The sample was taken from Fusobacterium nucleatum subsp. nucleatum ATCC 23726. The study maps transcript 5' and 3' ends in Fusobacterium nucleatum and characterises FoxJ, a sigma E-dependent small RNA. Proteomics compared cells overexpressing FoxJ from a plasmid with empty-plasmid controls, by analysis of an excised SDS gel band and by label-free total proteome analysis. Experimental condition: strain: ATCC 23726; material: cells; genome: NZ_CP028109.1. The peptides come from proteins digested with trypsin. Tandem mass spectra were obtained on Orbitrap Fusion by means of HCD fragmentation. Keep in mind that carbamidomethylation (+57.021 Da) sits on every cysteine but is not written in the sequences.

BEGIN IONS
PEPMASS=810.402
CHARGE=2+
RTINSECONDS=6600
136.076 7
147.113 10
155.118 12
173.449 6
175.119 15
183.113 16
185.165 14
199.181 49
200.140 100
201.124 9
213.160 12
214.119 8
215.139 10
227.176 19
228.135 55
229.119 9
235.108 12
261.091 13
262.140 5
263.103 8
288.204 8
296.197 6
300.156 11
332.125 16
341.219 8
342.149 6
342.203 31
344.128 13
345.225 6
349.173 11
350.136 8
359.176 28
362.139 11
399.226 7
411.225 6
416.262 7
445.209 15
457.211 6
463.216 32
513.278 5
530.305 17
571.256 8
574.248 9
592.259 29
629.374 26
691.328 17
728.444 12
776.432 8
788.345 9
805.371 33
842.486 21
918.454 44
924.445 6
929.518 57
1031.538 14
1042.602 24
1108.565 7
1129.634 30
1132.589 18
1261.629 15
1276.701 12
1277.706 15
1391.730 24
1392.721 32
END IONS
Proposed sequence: NLMETILNVENSDK
Chance of being right: 99%
Next best: n/a
PTMs: none; Chemical formula: C67H114N18O26S; Theoretical neutral mass: 1618.7872 Da; Organism: Fusobacterium nucleatum
Fragment matches: 147.11 is y1+, 199.18 is IL-CO internal, 200.14 is a2+, 201.12 is VE-CO internal, 214.12 is NV internal, 215.14 is TI internal, 227.18 is IL internal, 228.14 is b2+, 229.12 is VE internal, 261.09 is ME internal, 262.14 is y2+, 341.22 is ILN internal, 342.15 is b3-NH3+, 344.13 is MET-H2O internal, 349.17 is y3+, 359.18 is b3+, 362.14 is MET internal, 445.21 is y4-H2O+, 463.22 is y4+, 571.26 is b5-H2O+, 574.25 is y5-H2O+, 592.26 is y5+, 691.33 is y6+, 788.35 is y7-NH3+, 805.37 is y7+, 918.45 is y8+, 1031.54 is y9+, 1132.59 is y10+, 1261.63 is y11+